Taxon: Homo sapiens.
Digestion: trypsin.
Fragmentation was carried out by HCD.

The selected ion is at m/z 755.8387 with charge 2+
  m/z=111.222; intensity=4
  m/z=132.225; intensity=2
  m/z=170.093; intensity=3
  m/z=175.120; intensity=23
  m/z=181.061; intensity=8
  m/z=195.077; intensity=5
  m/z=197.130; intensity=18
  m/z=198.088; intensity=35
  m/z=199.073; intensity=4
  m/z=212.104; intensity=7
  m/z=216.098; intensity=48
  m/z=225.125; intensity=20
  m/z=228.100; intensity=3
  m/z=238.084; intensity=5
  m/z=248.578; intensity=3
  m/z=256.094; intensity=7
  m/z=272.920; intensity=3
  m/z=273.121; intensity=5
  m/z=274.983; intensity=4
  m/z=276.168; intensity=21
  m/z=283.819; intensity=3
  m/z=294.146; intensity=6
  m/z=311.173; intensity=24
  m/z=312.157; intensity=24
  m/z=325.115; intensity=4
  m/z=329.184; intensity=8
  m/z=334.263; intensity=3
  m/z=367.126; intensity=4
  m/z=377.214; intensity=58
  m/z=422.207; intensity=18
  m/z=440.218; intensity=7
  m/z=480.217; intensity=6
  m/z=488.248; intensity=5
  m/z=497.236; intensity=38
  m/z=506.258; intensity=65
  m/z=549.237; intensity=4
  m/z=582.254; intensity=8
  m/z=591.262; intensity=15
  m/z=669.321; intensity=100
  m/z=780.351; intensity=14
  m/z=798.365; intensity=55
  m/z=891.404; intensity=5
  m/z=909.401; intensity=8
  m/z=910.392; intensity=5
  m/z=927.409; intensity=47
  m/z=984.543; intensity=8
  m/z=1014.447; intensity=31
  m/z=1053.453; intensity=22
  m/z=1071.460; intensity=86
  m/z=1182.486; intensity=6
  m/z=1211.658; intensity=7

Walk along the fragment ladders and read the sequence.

Converting the precursor at m/z 755.8387 (2+) to neutral mass gives 1509.663 Da.

In the y series, reading runs from the C-terminus and begins at water plus a proton (19.018):
y1 175.120: +156.102 = R
y2 276.168: +101.048 = T
y3 377.214: +101.046 = T
y4 506.258: +129.044 = E
y5 669.321: +163.063 = Y
y6 798.365: +129.044 = E
y7 927.409: +129.044 = E
y8 1014.447: +87.038 = S
y9 1071.460: +57.013 = G
From the final y ion to the full peptide (MH+): 439.21 = a gap (residues unknown)

In the b series, reading runs from the N-terminus and begins at a proton (1.007):
b(n) 225.125: +224.118 = a gap (residues unknown)
b(n) 312.157: +87.032 = S
b(n) 440.218: +128.061 = Q
b(n) 497.236: +57.018 = G

Result: [gap 224.118]SQGSEEYETTR, incomplete where a mass is shown.

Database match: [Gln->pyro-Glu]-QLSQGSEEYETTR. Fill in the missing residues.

[Gln->pyro-Glu]-QL weighs 224.116, for the gap of 224.118.
Total: 1509.658 Da calculated, 1509.663 Da from the precursor.

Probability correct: 0.99
Fragment assignments: y1 at 175.12, a2 at 197.13, internal SQ-18 at 198.09, internal SQ at 216.10, b2 at 225.13, internal SQG at 273.12, y2 at 276.17, b3-18 at 294.15, internal LSQ-18 at 311.17, b3 at 312.16, internal LSQ at 329.18, y3 at 377.21, b4-18 at 422.21, b4 at 440.22, b5-17 at 480.22, y4-18 at 488.25, b5 at 497.24, y4 at 506.26, y10-18^2 at 591.26, y5 at 669.32, y6-18 at 780.35, y6 at 798.37, y7-18 at 909.40, y7-17 at 910.39, y7 at 927.41, y8 at 1014.45, y9-18 at 1053.45, y9 at 1071.46, y10-17 at 1182.49